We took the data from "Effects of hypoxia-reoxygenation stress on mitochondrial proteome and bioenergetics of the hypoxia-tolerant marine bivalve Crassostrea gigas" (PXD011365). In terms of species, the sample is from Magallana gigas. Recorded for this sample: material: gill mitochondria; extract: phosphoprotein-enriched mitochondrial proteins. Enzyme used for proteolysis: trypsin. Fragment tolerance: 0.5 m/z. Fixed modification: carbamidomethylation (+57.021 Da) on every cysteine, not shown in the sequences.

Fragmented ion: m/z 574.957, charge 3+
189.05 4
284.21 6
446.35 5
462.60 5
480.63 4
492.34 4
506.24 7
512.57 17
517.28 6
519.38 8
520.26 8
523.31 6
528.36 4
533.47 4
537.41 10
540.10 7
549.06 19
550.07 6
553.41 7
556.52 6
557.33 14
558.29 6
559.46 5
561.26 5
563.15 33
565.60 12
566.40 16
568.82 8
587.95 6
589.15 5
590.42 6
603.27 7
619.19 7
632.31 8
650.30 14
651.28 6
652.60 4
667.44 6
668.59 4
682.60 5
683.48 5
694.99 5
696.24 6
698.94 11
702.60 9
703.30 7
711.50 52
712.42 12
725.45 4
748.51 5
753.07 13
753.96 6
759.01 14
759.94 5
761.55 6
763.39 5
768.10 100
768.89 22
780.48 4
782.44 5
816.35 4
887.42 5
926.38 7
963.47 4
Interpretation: STIGGHIMYLTGMVDK, probability 0.99
Mods: none
Molecular formula: C75H123N19O23S2
Calculated monoisotopic mass: 1721.8481 Da
Intensity explained: 44%
Cleavages seen: 7 of 15
Measured neutral mass: 1721.849 Da
Order taken from the database: S1-T2, G4-M8, M13-K16
Fragment assignments: {"492.34": "y4+", "549.06": "y5+", "650.30": "y6+", "763.39": "y7+", "926.38": "y8+", "711.50": "y13++", "768.10": "y14++", "512.57": "y14+++", "189.05": "b2+", "537.41": "b10++", "587.95": "b11++", "632.31": "y6-H2O+", "759.01": "y14-H2O++", "284.21": "b3-H2O+", "550.07": "y5+ isotope", "651.28": "y6+ isotope"}